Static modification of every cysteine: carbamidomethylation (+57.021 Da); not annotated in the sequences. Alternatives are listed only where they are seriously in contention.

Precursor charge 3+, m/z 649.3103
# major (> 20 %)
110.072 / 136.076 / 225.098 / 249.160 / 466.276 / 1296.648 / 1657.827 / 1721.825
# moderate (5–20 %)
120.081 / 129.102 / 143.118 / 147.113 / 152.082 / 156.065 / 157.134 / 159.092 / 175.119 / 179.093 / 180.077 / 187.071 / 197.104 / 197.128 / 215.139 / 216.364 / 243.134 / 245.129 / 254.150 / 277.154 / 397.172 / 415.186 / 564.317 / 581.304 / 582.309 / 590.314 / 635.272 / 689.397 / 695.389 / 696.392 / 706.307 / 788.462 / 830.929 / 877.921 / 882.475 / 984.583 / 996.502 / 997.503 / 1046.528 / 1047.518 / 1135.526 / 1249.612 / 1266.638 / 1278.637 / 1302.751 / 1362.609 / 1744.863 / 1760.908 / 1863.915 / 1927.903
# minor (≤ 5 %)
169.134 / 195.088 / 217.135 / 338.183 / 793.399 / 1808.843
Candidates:
  HSPFFPGYRPQFYM[Oxidation]R: 60%
  other: 40%
Annotated peaks: {"y1+": 175.119, "y13+": 1721.825, "y14+": 1808.843, "b2+": 225.098, "y6-CH4SO+": 793.399, "y10-CH4SO+": 1266.638, "y13-CH4SO+": 1657.827, "y14-CH4SO+": 1744.863, "b11-H2O+": 1296.648, "a2+": 197.104, "H immonium": 110.072, "F immonium": 120.081, "Y immonium": 136.076}

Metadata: Organism: Brachypodium distachyon. The sample: material: leaf; health: healthy; extract: co-immunoprecipitation eluate, in-gel trypsin digest. Enzyme: trypsin. MS used: Q Exactive HF. Peaks come from MaxQuant's processed lists, in which most multiply charged fragments are given as 1+.